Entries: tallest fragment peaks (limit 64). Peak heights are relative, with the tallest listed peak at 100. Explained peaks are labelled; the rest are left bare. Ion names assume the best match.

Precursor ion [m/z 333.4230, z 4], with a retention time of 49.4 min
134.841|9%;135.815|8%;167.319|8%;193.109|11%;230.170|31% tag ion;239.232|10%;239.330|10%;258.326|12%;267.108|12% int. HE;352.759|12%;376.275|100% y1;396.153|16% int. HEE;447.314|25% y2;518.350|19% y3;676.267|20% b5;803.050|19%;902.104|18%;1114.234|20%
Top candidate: [+42.0106]-THEEHHAAK[+229.1629] - very strong, 99%
Chemical formula: C54[13C]4H88N17[15N]O18
Calculated monoisotopic mass: 1329.6629 Da
Error: +0.0 ppm
Matched intensity: 62%
Bonds covered: 4 of 8
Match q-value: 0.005
Measured neutral mass: 1329.663 Da

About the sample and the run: The sample material stems from Homo sapiens. The sample: material: lung tissue; clinical group: never-smoker lung adenocarcinoma without EGFR or ALK alteration; extract: tryptic peptides, high-pH reversed-phase fraction, global proteome; fraction: 21. Proteins were digested with trypsin. Spectra were recorded on Q Exactive using HCD fragmentation.